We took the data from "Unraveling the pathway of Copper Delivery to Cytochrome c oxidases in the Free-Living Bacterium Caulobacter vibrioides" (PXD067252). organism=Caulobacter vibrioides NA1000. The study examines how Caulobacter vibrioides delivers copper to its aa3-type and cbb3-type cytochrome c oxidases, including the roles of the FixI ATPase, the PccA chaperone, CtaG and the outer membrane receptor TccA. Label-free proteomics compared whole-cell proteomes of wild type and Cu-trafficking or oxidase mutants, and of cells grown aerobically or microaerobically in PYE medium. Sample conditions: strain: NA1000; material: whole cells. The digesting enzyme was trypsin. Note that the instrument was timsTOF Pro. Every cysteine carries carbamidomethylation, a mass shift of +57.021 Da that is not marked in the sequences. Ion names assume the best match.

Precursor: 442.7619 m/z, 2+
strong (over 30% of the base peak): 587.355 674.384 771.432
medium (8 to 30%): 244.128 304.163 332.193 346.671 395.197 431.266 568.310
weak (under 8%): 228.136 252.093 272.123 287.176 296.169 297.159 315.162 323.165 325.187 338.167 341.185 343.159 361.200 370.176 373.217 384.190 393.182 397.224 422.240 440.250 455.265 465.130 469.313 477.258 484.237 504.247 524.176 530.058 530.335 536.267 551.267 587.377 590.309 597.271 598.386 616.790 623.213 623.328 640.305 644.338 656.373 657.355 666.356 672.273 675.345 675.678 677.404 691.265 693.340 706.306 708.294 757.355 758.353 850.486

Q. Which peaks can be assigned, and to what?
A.
| m/z | ion |
|---|---|
| 332.193 | y3 |
| 431.266 | y4 |
| 530.335 | y5 |
| 587.355 | y6 |
| 674.384 | y7 |
| 771.432 | y8 |
| 315.162 | y3-NH3 |
| 656.373 | y7-H2O |
| 657.355 | y7-NH3 |
| 228.136 | internal-VQ |
| 244.128 | internal-SGV |
| 341.185 | internal-PSGV |
| 440.250 | internal-PSGVV |
| 568.310 | internal-PSGVVQ |

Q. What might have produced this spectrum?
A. LPSGVVQGK - firm

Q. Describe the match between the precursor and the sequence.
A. The computed m/z is 442.7636; the error is therefore -3.9 ppm.